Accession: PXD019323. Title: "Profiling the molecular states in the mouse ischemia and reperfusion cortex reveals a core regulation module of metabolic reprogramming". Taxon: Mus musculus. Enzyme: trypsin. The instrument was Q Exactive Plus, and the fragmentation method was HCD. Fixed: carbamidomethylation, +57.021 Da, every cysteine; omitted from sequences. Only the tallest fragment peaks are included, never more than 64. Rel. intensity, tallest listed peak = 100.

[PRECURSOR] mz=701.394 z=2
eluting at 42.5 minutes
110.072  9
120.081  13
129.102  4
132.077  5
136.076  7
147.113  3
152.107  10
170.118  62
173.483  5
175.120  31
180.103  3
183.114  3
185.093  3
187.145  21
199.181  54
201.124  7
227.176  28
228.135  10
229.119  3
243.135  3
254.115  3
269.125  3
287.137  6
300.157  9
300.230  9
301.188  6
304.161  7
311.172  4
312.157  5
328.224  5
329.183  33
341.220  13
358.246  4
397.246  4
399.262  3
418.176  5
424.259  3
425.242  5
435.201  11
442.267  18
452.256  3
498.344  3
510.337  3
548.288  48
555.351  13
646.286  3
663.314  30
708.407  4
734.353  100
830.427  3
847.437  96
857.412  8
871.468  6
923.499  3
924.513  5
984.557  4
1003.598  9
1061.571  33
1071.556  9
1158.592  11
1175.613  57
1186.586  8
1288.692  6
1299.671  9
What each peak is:
175.120 → y(1) +R
304.161 → y(2) +E
435.201 → y(3) +M
548.288 → y(4) +L
663.314 → y(5) +D
734.353 → y(6) +A
847.437 → y(7) +L
1061.571 → y(8) +K[hydroxyisobutyryl]
1175.613 → y(9) +N
1288.692 → y(10) +L
227.176 → b(2) +LL
341.220 → b(3) +N
555.351 → b(4) +K[hydroxyisobutyryl]
287.137 → y(2)-NH3
418.176 → y(3)-NH3
646.286 → y(5)-NH3
1158.592 → y(9)-NH3
199.181 → a(2)
201.124 → DL-CO internal
228.135 → LN internal
229.119 → DL internal
300.157 → LAD internal
300.230 → K[hydroxyisobutyryl]L-CO internal
301.188 → NK[hydroxyisobutyryl]-CO internal
328.224 → K[hydroxyisobutyryl]L internal
329.183 → NK[hydroxyisobutyryl] internal
399.262 → K[hydroxyisobutyryl]LA internal
442.267 → LNK[hydroxyisobutyryl] internal
Assignment: LLNK[hydroxyisobutyryl]LADLMER
How sure: good
Runners-up: none close
Molecular formula: C61H108N16O19S | Calculated monoisotopic mass: 1400.7697 Da | Intensity explained: 71% | Cleavages seen: 10 of 10 | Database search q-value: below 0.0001